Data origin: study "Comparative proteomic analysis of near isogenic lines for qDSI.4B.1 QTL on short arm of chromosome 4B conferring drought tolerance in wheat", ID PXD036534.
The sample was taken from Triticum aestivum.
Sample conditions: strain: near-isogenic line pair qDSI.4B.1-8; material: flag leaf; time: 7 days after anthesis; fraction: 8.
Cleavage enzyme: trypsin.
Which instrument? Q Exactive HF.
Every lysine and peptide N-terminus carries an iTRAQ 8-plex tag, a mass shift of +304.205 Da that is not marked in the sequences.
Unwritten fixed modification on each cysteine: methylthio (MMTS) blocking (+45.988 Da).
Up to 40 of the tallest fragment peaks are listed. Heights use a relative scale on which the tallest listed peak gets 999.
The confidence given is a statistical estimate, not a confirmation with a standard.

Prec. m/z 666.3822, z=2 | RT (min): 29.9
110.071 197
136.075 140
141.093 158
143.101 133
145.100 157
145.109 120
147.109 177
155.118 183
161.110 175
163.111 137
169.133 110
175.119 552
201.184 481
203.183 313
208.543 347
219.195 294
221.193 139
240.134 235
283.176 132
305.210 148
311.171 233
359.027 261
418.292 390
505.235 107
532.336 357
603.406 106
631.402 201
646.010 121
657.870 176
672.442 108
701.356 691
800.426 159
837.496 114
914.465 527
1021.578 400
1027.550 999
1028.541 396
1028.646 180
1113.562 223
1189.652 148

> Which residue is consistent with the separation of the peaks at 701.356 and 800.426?
A gap of 99.070 fits valine (V), residue mass 99.068.

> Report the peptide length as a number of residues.
Peptide length = 10 residues.

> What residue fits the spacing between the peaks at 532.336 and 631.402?
The match is valine (V): gap 99.066, residue mass 99.068.

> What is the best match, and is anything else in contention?
LNVPVSGGER - near certain

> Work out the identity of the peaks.
175.119	y1
305.210	cleaved tag
311.171	int NVP
418.292	b1
505.235	y5
532.336	b2
603.406	a3
631.402	b3
657.870	p-17(2+)
701.356	y7
800.426	y8
914.465	y9